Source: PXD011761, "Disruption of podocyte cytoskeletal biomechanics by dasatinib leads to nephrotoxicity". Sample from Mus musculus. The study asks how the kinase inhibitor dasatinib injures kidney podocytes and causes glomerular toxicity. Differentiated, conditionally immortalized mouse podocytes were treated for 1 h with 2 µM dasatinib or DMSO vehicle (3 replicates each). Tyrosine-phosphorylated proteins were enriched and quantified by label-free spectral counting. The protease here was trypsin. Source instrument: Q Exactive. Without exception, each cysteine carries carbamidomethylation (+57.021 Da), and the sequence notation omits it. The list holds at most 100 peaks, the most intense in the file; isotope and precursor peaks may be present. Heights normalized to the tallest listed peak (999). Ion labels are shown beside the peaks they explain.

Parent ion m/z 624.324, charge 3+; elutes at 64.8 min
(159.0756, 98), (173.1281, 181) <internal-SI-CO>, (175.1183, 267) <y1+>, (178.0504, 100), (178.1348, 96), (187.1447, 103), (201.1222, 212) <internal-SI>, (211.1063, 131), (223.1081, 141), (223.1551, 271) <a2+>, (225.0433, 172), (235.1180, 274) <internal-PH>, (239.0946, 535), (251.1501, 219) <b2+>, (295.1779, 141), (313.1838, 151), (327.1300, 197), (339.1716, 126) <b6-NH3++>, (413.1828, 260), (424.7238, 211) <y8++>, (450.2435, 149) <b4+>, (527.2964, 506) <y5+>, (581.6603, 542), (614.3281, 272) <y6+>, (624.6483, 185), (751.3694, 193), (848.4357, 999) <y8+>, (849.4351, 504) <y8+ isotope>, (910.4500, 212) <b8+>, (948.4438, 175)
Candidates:
* HLAQIMESIPHSPGPTR: 0.90
Mods: none
Theoretical neutral mass: 1869.9520 Da
Bond coverage: 7 of 16
Organism: Mus musculus
Precursor neutral mass: 1869.950 Da